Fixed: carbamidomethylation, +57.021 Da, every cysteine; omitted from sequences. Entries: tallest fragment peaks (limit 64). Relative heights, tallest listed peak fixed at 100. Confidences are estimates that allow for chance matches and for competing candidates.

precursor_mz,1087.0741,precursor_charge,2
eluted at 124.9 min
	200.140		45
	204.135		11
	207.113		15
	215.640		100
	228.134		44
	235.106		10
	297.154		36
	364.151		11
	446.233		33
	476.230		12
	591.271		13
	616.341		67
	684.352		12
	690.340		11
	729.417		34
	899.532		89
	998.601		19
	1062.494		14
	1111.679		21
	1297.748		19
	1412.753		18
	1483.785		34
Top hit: NISFEVADGELVGLIGLNGAGK - 99%
Modified residues: none | Error: -4.1 ppm | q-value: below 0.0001 | Species: Streptococcus mutans | Precursor neutral mass: 2172.134 Da
Matched peaks:
899.532: y10
616.341: y7
200.140: a2
228.134: b2
297.154: b3-H2O
1483.785: y16
729.417: y8
446.233: y5
1111.679: y12
998.601: y11
1297.748: y14
1412.753: y15
207.113: internal SF-CO
1062.494: b10
591.271: b5
204.135: y2
690.340: b6
364.151: internal SFE
235.106: internal SF

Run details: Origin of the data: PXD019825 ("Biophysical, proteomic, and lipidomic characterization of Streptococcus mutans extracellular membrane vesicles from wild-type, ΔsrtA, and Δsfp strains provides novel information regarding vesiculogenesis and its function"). Sample origin: Streptococcus mutans serotype C. Sample details: material: cytoplasmic membrane; medium: Terleckyj defined medium; genotype: srtA deletion. Cleaved with trypsin. Data were collected on Q Exactive HF.